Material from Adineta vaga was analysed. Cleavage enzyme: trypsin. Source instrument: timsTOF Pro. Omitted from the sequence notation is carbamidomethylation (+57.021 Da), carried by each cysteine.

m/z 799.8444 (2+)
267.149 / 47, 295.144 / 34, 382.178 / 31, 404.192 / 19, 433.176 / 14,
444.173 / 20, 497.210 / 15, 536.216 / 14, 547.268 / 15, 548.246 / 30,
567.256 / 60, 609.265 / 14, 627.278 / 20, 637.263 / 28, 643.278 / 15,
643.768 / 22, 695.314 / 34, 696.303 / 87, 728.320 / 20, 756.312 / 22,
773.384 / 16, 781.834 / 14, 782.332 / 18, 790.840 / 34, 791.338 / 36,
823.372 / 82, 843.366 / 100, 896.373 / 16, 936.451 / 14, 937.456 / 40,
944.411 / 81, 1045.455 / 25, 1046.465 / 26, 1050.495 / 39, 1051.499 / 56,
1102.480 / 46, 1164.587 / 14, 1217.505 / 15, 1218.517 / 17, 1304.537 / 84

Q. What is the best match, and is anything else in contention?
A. FFSDGTTFEYN(+0.98)GGR
Posterior probability: 0.95

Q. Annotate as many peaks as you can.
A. 404.192 y4, 567.256 y5, 696.303 y6, 843.366 y7, 944.411 y8, 1045.455 y9, 1102.480 y10, 1217.505 y11, 609.265 y11++, 1304.537 y12, 295.144 b2, 382.178 b3, 497.210 b4, 756.312 b7, 643.768 y12-H2O++, 536.216 b5-H2O, 637.263 b6-H2O, 267.149 a2, 790.840 precursor-H2O++, 791.338 precursor-NH3++, 1046.465 y9 isotope, 1218.517 y11 isotope